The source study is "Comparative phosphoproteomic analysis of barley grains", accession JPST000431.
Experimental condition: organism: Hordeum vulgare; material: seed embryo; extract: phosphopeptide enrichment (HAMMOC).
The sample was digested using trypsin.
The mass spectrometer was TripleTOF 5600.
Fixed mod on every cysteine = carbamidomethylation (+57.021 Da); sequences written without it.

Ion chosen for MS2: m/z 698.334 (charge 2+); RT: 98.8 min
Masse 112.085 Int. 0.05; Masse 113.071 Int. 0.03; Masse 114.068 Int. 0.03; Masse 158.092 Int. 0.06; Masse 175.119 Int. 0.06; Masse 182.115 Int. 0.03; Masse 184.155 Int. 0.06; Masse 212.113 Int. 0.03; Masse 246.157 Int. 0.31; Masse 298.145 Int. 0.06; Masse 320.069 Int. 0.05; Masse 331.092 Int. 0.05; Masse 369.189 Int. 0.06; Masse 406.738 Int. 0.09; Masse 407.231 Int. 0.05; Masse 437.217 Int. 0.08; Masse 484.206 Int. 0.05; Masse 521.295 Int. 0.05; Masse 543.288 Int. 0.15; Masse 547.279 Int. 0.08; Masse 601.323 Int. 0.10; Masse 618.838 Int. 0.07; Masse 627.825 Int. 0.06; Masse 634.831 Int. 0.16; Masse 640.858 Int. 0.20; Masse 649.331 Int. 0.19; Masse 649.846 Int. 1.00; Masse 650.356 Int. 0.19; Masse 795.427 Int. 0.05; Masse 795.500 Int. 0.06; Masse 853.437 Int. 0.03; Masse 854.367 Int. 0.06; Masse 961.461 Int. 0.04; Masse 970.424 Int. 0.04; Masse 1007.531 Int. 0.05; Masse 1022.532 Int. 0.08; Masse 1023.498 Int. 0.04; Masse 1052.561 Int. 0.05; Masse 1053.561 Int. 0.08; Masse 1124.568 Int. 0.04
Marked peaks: none made
Leading candidate: unassigned
Precursor neutral mass: 1394.653 Da